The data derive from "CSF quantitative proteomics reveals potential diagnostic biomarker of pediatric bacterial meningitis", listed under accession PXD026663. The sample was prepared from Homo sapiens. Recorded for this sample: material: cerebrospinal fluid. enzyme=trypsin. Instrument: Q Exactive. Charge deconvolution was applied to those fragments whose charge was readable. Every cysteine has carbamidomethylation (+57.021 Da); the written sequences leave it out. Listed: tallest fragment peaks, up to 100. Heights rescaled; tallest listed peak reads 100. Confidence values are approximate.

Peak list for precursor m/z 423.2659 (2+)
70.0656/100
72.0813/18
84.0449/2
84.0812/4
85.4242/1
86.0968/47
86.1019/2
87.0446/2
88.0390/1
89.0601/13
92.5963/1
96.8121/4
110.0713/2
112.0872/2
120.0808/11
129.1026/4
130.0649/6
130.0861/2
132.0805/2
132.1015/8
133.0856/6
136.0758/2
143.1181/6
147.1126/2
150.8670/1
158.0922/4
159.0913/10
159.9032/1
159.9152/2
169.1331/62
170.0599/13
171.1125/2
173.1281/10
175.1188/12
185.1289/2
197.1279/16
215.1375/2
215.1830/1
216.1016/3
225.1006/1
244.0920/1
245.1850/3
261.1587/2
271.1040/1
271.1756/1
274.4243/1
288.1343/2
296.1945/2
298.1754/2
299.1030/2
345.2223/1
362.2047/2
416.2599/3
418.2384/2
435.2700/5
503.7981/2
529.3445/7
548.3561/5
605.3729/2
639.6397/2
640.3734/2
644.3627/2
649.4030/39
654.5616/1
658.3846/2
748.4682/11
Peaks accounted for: 175.1188: y1; 435.2700: y3; 548.3561: y4; 649.4030: y5; 748.4682: y6; 197.1279: b2; 298.1754: b3; 158.0922: y1-NH3; 271.1756: y2-NH3; 169.1331: a2; 215.1375: internal TI; 261.1587: internal IF; 362.2047: internal TIF; 70.0656: P immonium; 72.0813: V immonium; 86.0968: L/I immonium; 112.0872: R-NH3 immonium; 120.0808: F immonium
Proposed peptide: PVTIFLR - fairly high, 95%
Modifications: none
Chemical formula: C41H68N10O9
Theoretical neutral mass: 844.5171 Da
Precursor error: +0.2 ppm
Matched intensity: 69%
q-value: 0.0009
From protein: V-set and immunoglobulin domain-containing protein 4 (VSIG4, Q9Y279)
Residues: 64-70
Species: Homo sapiens
Observed mass: 844.517 Da